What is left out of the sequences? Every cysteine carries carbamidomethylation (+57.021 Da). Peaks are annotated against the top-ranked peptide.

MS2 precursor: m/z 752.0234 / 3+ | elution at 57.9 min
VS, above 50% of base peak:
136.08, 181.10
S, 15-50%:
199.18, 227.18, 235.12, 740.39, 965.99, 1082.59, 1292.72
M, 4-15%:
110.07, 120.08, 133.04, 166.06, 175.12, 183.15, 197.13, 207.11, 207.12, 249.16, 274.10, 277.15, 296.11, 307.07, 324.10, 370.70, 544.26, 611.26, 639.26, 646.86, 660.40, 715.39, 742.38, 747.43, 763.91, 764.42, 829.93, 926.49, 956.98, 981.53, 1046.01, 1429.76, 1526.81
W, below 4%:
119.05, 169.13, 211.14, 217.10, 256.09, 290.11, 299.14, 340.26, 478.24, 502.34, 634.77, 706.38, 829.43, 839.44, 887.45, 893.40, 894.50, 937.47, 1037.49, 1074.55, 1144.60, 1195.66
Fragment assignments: 175.12 (y1), 502.34 (y4), 660.40 (y6), 747.43 (y7), 894.50 (y8), 981.53 (y9), 1082.59 (y10), 1195.66 (y11), 1292.72 (y12), 646.86 (y12 2+), 1429.76 (y13), 715.39 (y13 2+), 1526.81 (y14), 763.91 (y14 2+), 829.43 (y15 2+), 937.47 (y17 2+), 965.99 (y18 2+), 1046.01 (y19 2+), 324.10 (b2), 706.38 (y13-H2O 2+), 956.98 (y18-H2O 2+), 1037.49 (y19-NH3 2+), 296.11 (a2), 183.15 (PI-CO internal), 207.12 (PH-CO internal), 211.14 (PI internal), 235.12 (PH internal), 256.09 (GTD-H2O internal), 274.10 (GTD internal), 110.07 (immonium H), 120.08 (immonium F), 133.04 (immonium C(cam)), 136.08 (immonium Y), 764.42 (y14 2+ 13C), 829.93 (y15 2+ 13C)
Candidates:
- YCGTDMPHPITSFSSALTLR (very high, 99%)
Modified residues: only the fixed ones
Molecular formula: C98H152N26O31S2
Share of listed intensity explained: 61%
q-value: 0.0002
From protein: Cubilin (CUBN, O60494)
Measured neutral mass: 2253.048 Da
Order not fixed by the main ion series: T4-D5, S15-A16, L17-L19

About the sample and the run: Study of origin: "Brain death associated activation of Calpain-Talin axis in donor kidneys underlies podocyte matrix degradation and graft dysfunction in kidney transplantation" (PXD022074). Organism of origin: Homo sapiens. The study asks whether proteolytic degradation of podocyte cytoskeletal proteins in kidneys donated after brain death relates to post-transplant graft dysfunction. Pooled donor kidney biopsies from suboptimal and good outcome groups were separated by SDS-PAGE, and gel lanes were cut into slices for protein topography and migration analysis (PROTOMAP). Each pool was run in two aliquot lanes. Conditions of this sample: run type: fraction series; material: kidney cortex biopsy, pooled; fraction: gel slice 03. Enzyme: trypsin. MS/MS acquired on Q Exactive HF.